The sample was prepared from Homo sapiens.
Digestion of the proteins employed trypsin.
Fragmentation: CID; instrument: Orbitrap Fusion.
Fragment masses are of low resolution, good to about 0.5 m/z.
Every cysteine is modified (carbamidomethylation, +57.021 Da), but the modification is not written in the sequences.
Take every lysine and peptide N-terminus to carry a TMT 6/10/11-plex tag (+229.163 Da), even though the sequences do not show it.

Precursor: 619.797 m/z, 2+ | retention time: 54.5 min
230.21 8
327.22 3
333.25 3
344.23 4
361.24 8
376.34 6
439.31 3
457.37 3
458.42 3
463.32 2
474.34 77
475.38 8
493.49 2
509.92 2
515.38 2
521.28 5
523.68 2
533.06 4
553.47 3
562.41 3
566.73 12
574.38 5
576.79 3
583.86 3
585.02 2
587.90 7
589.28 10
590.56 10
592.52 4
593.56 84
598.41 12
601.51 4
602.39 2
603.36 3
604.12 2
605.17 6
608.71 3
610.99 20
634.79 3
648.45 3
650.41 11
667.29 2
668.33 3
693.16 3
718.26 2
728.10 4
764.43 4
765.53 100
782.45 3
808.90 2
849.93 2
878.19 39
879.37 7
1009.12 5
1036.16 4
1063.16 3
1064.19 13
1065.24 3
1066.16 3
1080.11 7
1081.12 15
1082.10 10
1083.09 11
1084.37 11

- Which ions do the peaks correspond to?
  333.25: a(1), 344.23: y(2)-NH3, 457.37: y(3)-NH3, 474.34: y(3), 475.38: y(3) 13C, 521.28: b(2), 589.28: y(4), 610.99: prec-H2O++, 650.41: b(3), 718.26: y(5), 765.53: b(4), 878.19: y(6), 879.37: y(6) 13C

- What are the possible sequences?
  MCEDLWR 0.99

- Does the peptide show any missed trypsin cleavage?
  Count: 0.

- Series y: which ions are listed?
  y3, y4, y5 and y6.